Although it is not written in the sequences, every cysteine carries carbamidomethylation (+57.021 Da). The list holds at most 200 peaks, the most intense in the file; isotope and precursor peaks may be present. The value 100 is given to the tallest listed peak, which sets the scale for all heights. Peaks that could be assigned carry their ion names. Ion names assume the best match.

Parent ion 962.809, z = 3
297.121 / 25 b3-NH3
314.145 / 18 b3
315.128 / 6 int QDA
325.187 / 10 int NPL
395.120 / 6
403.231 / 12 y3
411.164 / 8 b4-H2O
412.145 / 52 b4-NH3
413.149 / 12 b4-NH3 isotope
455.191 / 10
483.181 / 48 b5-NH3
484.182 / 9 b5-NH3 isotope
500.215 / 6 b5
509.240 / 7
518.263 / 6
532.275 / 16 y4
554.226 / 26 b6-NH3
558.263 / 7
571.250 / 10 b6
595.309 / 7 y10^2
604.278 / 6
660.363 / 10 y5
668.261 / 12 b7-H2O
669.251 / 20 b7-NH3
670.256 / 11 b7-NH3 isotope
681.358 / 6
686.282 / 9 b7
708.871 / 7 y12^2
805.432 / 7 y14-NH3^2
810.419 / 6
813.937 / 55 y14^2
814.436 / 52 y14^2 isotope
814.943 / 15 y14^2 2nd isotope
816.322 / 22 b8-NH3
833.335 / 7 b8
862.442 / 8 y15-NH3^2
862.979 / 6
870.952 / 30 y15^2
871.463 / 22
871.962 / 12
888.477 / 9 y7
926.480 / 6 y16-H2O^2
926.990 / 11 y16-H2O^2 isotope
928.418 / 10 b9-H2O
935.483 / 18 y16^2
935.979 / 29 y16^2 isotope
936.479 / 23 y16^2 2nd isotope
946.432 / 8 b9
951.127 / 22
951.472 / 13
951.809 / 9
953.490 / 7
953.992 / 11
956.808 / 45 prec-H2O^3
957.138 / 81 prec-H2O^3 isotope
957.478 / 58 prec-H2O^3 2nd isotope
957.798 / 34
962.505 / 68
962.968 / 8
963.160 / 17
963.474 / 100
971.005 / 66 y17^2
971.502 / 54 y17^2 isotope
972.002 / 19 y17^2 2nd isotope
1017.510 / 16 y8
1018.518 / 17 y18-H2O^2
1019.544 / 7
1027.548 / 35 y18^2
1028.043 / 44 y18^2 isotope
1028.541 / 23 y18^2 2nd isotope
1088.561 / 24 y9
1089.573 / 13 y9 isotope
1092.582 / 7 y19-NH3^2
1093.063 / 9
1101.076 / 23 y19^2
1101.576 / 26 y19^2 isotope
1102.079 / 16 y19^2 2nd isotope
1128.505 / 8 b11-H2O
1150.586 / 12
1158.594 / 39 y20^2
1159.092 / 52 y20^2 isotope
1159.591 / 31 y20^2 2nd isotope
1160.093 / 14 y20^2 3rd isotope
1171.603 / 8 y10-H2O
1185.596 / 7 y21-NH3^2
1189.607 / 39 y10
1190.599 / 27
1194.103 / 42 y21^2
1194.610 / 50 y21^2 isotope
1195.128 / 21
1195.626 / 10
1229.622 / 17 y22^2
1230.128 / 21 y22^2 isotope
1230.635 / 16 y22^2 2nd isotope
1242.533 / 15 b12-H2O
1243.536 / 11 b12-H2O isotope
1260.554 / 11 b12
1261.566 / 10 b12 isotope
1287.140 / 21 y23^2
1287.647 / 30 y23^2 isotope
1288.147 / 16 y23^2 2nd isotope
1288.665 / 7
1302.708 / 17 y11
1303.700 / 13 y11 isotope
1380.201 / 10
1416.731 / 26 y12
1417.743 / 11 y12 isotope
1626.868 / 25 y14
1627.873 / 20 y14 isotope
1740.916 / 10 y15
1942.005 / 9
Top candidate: QGQDAADFLAENPLNLTAEEVKELDR
Chance of being right: 0.99
Calculated monoisotopic mass: 2885.4043 Da
Bond coverage: 19 of 25
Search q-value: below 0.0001
Organism: Myxococcus xanthus
Residues the ladder does not order: Q1-Q3, P13-L14, E20-V21, L24-R26

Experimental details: Taxon: Myxococcus xanthus DK 1622. Sample conditions: strain: DK1622 background; material: cells. Protease used: trypsin. The fragmentation method was HCD, and the measurements were made on Orbitrap Exploris 480.